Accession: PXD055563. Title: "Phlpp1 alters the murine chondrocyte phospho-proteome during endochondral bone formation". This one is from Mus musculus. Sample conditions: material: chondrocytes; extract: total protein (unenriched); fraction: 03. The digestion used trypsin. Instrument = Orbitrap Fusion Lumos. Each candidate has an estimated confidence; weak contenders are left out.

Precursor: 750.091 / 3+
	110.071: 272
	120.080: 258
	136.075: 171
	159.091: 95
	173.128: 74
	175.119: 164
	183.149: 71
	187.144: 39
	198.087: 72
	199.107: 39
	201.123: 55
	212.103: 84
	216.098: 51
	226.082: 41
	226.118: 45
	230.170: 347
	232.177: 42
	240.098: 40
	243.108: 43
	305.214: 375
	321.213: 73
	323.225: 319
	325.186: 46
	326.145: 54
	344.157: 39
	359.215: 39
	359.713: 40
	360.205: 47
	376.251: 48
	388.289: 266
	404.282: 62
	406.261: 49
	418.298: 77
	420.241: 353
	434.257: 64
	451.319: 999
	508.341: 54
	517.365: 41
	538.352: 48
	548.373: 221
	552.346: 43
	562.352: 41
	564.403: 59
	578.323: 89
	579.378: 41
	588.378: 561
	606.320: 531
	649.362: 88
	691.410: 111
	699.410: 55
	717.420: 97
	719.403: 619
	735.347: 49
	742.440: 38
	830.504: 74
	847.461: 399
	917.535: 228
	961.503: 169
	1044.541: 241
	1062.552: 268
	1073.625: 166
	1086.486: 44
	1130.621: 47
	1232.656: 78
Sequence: [+304.2071]-DWIQNTLGVSLEHK[+304.2071]
Chance of being right: 99%
Formula: C89[13C]14H164N22[15N]4O29
Protein: Alkyldihydroxyacetonephosphate synthase, peroxisomal (Agps, Q8C0I1)
Organism: Mus musculus
Measured neutral mass: 2247.251 Da
Interpreted peaks:
- 451.319: y1
- 719.403: b3
- 588.378: y2
- 606.320: b2
- 847.461: b4
- 305.214: tag ion
- 420.241: b1
- 110.071: imm. H
- 1062.552: b6
- 1044.541: b6-H2O
- 917.535: y5
- 961.503: b5
- 1073.625: y7
- 691.410: a3
- 717.420: y3
- 159.091: imm. W
- 578.323: a2
- 1232.656: b8
- 830.504: y4
- 173.128: int(SL-CO)
- 198.087: int(NT-H2O)
- 699.410: y3-H2O
- 201.123: int(SL)
- 326.145: int(QNT-H2O)
- 216.098: int(NT)
- 243.108: int(QN)
- 344.157: int(QNT)
- 359.215: y3^2